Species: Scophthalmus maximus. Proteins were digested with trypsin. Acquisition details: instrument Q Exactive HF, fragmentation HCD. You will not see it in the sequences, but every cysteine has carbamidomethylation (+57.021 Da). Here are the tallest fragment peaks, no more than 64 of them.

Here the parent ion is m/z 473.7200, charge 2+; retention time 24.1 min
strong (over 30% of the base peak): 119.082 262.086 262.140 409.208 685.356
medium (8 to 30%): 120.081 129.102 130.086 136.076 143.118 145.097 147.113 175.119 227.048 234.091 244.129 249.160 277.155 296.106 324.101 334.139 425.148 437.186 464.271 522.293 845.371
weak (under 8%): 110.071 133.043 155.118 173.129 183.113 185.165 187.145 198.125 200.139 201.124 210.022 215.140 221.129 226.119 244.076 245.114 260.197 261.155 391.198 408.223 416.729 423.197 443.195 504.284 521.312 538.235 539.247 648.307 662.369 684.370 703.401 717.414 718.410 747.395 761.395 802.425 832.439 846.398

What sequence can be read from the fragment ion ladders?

Charge 2+ and m/z 473.7200 put the neutral mass of the precursor at 945.425 Da.

The y series goes from the C-terminus, and its starting value is water plus a proton (19.018):
y1 147.113: +128.095 = K
y2 262.140: +115.027 = maybe D
y3 409.208: +147.068 = F
y4 522.293: +113.085 = L/I
y5 685.356: +163.063 = Y
Mass difference, last y ion to MH+: 261.08 = a gap that fits C(+57.02) + T, or M(+15.99) + N (order open)

Here is the b series, read from the N-terminus and starting from a proton (1.007):
b2 262.086: +261.079 = a gap that fits C(+57.02) + T, or M(+15.99) + N (order open)
b3 425.148: +163.062 = Y
b4 538.235: +113.087 = L/I
Subtract the last b ion from the whole peptide (MH+, less water): 390.19 = an open gap

The steps fix [gap 261.079]YLF[gap 115.027]K, where a mass stands for residues that they leave open. Each L may be isoleucine.

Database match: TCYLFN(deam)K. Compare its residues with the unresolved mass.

261.079 Da is TC(cam), whose residues add up to 261.078.
115.027 Da is N(deam), whose residues add up to 115.027.
The peptide's calculated mass is 945.427 Da.

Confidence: 0.99
Interpreted peaks: 147.113 = y1, 262.140 = y2, 409.208 = y3, 522.293 = y4, 685.356 = y5, 423.197 = y6++, 262.086 = b2, 425.148 = b3, 538.235 = b4, 129.102 = y1-H2O, 130.086 = y1-NH3, 244.129 = y2-H2O, 245.114 = y2-NH3, 391.198 = y3-H2O, 504.284 = y4-H2O, 244.076 = b2-H2O, 234.091 = a2, 249.160 = int. YL-CO, 277.155 = int. YL, 296.106 = int. CY-CO, 324.101 = int. CY, 437.186 = int. CYL, 539.247 = int. YLFN(deam), 120.081 = imm. F, 133.043 = imm. C(cam), 136.076 = imm. Y